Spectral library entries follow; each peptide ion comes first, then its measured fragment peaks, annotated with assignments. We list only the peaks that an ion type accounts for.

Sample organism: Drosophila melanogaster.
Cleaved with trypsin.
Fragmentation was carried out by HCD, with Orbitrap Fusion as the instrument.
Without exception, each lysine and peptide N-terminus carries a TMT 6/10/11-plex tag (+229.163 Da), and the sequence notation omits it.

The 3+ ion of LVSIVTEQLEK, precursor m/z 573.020
* 183.112/8 = SI-H2O internal
* 201.123/4 = SI internal
* 203.102/10 = TE-CO internal
* 213.086/4 = TE-H2O internal
* 230.170/23 = whole tag
* 231.097/14 = TE internal
* 240.097/10 = EQ-H2O internal
* 244.156/4 = y(2)-H2O 2+
* 258.107/4 = EQ internal
* 312.154/5 = VTE-H2O internal
* 315.258/5 = a(1)
* 330.165/2 = VTE internal
* 343.253/13 = b(1)
* 359.155/7 = TEQ internal
* 364.727/11 = y(4)-H2O 2+
* 376.274/58 = y(1)
* 414.326/2 = a(2)
* 442.321/17 = b(2)
* 443.249/3 = IVTE internal
* 487.306/13 = y(2)-H2O
* 501.358/2 = a(3)
* 505.317/100 = y(2)
* 511.342/14 = b(3)-H2O
* 529.353/67 = b(3)
* 614.442/17 = a(4)
* 618.400/54 = y(3)
* 624.426/22 = b(4)-H2O
* 642.437/98 = b(4)
* 713.510/4 = a(5)
* 728.449/5 = y(4)-H2O
* 729.431/21 = y(4)-NH3
* 741.505/61 = b(5)
* 746.459/20 = y(4)
* 824.542/22 = b(6)-H2O
* 842.552/18 = b(6)
* 857.489/3 = y(5)-H2O
* 875.501/7 = y(5)
* 943.602/2 = a(7)
* 953.584/6 = b(7)-H2O
* 959.522/2 = y(6)-NH3
* 971.594/10 = b(7)
* 976.548/7 = y(6)
* 1099.652/5 = b(8)
Match confidence: confident, 99%

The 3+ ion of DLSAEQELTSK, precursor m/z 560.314
* 197.128/3 = LT-H2O internal
* 201.087/6 = AE internal
* 215.138/6 = LT internal
* 230.113/3 = EQ-CO internal
* 230.170/44 = whole tag
* 240.097/13 = EQ-H2O internal
* 258.108/12 = EQ internal
* 345.196/24 = b(1)
* 376.275/51 = y(1)
* 430.285/5 = a(2)
* 445.295/2 = y(2)-H2O
* 458.280/13 = b(2)
* 463.306/72 = y(2)
* 517.317/3 = a(3)
* 527.301/15 = b(3)-H2O
* 545.312/44 = b(3)
* 546.343/4 = y(3)-H2O
* 564.354/100 = y(3)
* 588.354/11 = a(4)
* 598.338/10 = b(4)-H2O
* 616.349/77 = b(4)
* 659.427/7 = y(4)-H2O
* 677.438/27 = y(4)
* 717.396/13 = a(5)
* 745.391/74 = b(5)
* 788.470/5 = y(5)-H2O
* 806.480/10 = y(5)
* 845.455/6 = a(6)
* 873.450/34 = b(6)
* 974.496/8 = a(7)
* 985.465/3 = b(7)-NH3
* 1002.492/37 = b(7)
Match confidence: confident, 99%

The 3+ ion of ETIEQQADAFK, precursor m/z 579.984
* 120.081/8 = immonium F
* 159.076/4 = AD-CO internal
* 187.071/4 = AD internal
* 200.103/2 = QA internal
* 230.170/23 = whole tag
* 240.098/34 = EQ-H2O internal
* 257.124/6 = QQ internal
* 258.108/11 = EQ internal
* 315.129/4 = QAD internal
* 331.217/3 = a(1)
* 359.212/13 = b(1)
* 376.275/67 = y(1)
* 432.265/5 = a(2)
* 442.250/6 = b(2)-H2O
* 445.750/2 = y(6)-H2O 2+
* 460.260/59 = b(2)
* 523.344/72 = y(2)
* 545.349/19 = a(3)
* 555.334/9 = b(3)-H2O
* 573.344/100 = b(3)
* 594.381/54 = y(3)
* 674.393/13 = a(4)
* 691.398/3 = y(4)-H2O
* 702.387/100 = b(4)
* 709.408/57 = y(4)
* 762.435/2 = y(5)-H2O
* 780.446/29 = y(5)
* 802.451/8 = a(5)
* 812.435/3 = b(5)-H2O
* 830.446/37 = b(5)
* 891.477/3 = y(6)-NH3
* 908.504/3 = y(6)
* 958.505/5 = b(6)
Match confidence: confident, 99%

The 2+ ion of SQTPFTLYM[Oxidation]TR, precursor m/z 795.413
* 136.075/8 = immonium Y
* 158.092/4 = y(1)-NH3
* 175.118/18 = y(1)
* 230.169/34 = whole tag
* 259.139/12 = y(2)-NH3
* 276.166/8 = y(2)
* 289.206/6 = a(1)
* 317.201/15 = b(1)
* 328.164/5 = TPF-H2O internal
* 346.175/6 = TPF internal
* 359.202/3 = y(3)-CH4SO
* 417.264/7 = a(2)
* 445.259/21 = b(2)
* 518.312/14 = a(3)
* 522.265/4 = y(4)-CH4SO
* 528.296/3 = b(3)-H2O
* 546.307/30 = b(3)
* 736.396/3 = y(6)-CH4SO
* 762.433/5 = a(5)
* 763.411/100 = prec-CH4SO 2+
* 790.427/10 = b(5)
* 863.480/4 = a(6)
* 873.464/7 = b(6)-H2O
* 891.475/18 = b(6)
* 976.564/4 = a(7)
* 980.517/27 = y(8)-CH4SO
* 986.547/4 = b(7)-H2O
* 1004.558/16 = b(7)
* 1081.563/8 = y(9)-CH4SO
* 1139.626/13 = a(8)
* 1167.621/5 = b(8)
* 1209.622/6 = y(10)-CH4SO
* 1296.654/9 = b(9)-H2O
Match confidence: confident, 99%

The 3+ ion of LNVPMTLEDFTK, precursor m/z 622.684
* 120.081/16 = immonium F
* 187.144/12 = TL-CO internal
* 197.128/2 = VP internal
* 201.105/3 = PM-CO internal
* 215.139/8 = TL internal
* 229.100/3 = PM internal
* 230.170/20 = whole tag
* 243.133/4 = LE internal
* 245.076/2 = ED internal
* 312.137/20 = PMT-H2O internal
* 315.258/2 = a(1)
* 330.147/5 = PMT internal
* 343.253/8 = b(1)
* 358.159/4 = LED internal
* 376.275/43 = y(1)
* 429.301/2 = a(2)
* 457.296/40 = b(2)
* 459.207/2 = TLED internal
* 459.312/3 = y(2)-H2O
* 477.322/54 = y(2)
* 528.369/32 = a(3)
* 556.364/100 = b(3)
* 606.381/3 = y(3)-H2O
* 624.390/29 = y(3)
* 653.417/4 = b(4)
* 721.406/5 = y(4)-H2O
* 739.417/31 = y(4)
* 756.461/6 = a(5)
* 784.457/32 = b(5)
* 850.449/7 = y(5)-H2O
* 857.511/5 = a(6)
* 867.494/23 = b(6)-H2O
* 868.458/15 = y(5)
* 885.505/26 = b(6)
* 981.541/4 = y(6)
* 998.589/4 = b(7)
* 1082.589/2 = y(7)
* 1127.630/2 = b(8)
* 1242.657/5 = b(9)
Match confidence: confident, 99%

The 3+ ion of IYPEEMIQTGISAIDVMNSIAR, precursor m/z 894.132
* 175.118/14 = y(1)
* 212.102/13 = QT-H2O internal
* 230.113/7 = QT internal
* 230.169/11 = whole tag
* 242.149/3 = IQ internal
* 246.155/5 = y(2)
* 272.160/5 = TGI internal
* 300.155/2 = AID internal
* 315.259/8 = a(1)
* 333.122/2 = MNS internal
* 343.253/21 = b(1)
* 356.144/6 = PEE internal
* 359.239/3 = y(3)
* 387.186/4 = SAID internal
* 446.271/7 = y(4)
* 487.183/2 = PEEM internal
* 506.316/42 = b(2)
* 543.287/2 = y(5)-NH3
* 560.315/9 = y(5)
* 691.353/17 = y(6)
* 732.411/25 = b(4)
* 790.421/42 = y(7)
* 833.457/12 = a(5)
* 861.453/100 = b(5)
* 905.448/41 = y(8)
* 964.496/9 = a(6)
* 974.480/5 = b(6)-H2O
* 992.492/96 = b(6)
* 1018.531/26 = y(9)
* 1077.581/7 = a(7)
* 1089.568/24 = y(10)
* 1105.575/38 = b(7)
* 1176.600/44 = y(11)
* 1205.635/2 = a(8)
* 1233.633/7 = b(8)
* 1289.677/6 = y(12)
* 1290.683/6 = y(12) isotope
* 1346.702/15 = y(13)
* 1347.707/18 = y(13) isotope
* 1391.702/2 = b(10)
* 1447.750/8 = y(14)
* 1448.755/8 = y(14) isotope
* 1575.807/4 = y(15)
Match confidence: confident, 99%